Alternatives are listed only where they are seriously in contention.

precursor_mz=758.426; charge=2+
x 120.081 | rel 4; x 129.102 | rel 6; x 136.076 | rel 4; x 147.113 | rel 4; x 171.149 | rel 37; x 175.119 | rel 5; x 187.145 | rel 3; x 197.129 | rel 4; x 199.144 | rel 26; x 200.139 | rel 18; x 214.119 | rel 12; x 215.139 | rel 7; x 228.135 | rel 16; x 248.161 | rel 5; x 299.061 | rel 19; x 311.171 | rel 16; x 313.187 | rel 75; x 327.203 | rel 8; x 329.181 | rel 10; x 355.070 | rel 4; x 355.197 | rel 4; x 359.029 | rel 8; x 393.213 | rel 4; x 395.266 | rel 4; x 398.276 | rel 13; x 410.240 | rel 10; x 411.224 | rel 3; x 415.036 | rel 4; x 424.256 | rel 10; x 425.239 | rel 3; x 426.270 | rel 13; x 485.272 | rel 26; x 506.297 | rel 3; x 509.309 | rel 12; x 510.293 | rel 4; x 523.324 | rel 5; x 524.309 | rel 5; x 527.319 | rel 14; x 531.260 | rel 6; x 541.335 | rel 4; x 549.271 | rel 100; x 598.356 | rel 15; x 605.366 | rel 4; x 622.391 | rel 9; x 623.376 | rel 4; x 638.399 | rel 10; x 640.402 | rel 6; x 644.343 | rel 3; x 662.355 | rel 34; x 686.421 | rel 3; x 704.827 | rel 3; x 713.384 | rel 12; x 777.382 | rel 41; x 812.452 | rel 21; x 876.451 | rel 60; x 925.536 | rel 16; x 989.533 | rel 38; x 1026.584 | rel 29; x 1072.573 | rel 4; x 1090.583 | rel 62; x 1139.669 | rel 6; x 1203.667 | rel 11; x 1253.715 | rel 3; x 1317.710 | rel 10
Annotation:
147.11  y1+
248.16  y2+
549.27  y5+
662.36  y6+
777.38  y7+
876.45  y8+
989.53  y9+
1090.58  y10+
1203.67  y11+
1317.71  y12+
199.14  b2+
313.19  b3+
426.27  b4+
527.32  b5+
640.40  b6+
129.10  y1-H2O+
485.27  y5-CH4SO+
531.26  y5-H2O+
598.36  y6-CH4SO+
644.34  y6-H2O+
713.38  y7-CH4SO+
812.45  y8-CH4SO+
925.54  y9-CH4SO+
1026.58  y10-CH4SO+
1072.57  y10-H2O+
1139.67  y11-CH4SO+
1253.72  y12-CH4SO+
509.31  b5-H2O+
510.29  b5-NH3+
622.39  b6-H2O+
623.38  b6-NH3+
171.15  a2+
398.28  a4+
187.15  internal LT-CO
197.13  internal LT-H2O
200.14  internal NL-CO
214.12  internal VN
215.14  internal LT
228.14  internal NL
311.17  internal NLT-H2O
327.20  internal VNL
329.18  internal NLT
425.24  internal VDLP
Candidate: VVNLTLVDLPGM(+15.99)TK
Chance of being right: 70%
Alternative assignments: VVNLTLVDLP(+15.99)GMTK - 30%
The peaks do not settle the modification site.
Protein: Dynamin-1-like protein (DNM1L, O00429)
Position in protein: 139-152
Protein's organism: Homo sapiens
Measured neutral mass: 1514.837 Da

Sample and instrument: The biological material was derived from Homo sapiens. Conditions of this sample: strain: HEK293; material: cell lysate pull-down (bound fraction); extract: nanotrap immunoprecipitation. The proteins were cleaved with trypsin. Analysis was carried out on Q Exactive HF. The software merged each recognised isotope cluster into one peak at charge 1.